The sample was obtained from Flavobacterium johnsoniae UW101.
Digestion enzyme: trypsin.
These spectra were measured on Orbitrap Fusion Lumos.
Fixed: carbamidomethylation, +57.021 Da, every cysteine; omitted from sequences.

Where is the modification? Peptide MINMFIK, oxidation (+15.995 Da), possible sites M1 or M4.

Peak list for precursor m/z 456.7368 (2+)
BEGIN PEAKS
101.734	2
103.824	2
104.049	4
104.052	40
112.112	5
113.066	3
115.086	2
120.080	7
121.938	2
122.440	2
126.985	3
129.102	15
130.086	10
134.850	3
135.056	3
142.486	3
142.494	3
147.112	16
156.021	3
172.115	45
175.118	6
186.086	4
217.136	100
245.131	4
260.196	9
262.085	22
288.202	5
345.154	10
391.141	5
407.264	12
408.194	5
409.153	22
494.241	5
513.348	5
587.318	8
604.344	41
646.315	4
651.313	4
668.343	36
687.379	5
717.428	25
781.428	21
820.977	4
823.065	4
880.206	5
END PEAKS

The peptide is MINM(+15.99)FIK, with the modification on M4. Modification at M4 explains b2 at 245.131, y5 at 668.343 and y6 at 781.428; modification at M1 does not.

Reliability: confident
Ion assignments: {"147.11": "y1", "260.20": "y2", "407.26": "y3", "668.34": "y5", "781.43": "y6", "245.13": "b2", "129.10": "y1-18", "130.09": "y1-17", "604.34": "y5-64", "651.31": "y5-17", "717.43": "y6-64", "217.14": "a2", "262.09": "internal-NM(+15.99)", "408.19": "internal-M(+15.99)FI", "409.15": "internal-NM(+15.99)F", "104.05": "immonium M", "120.08": "immonium F"}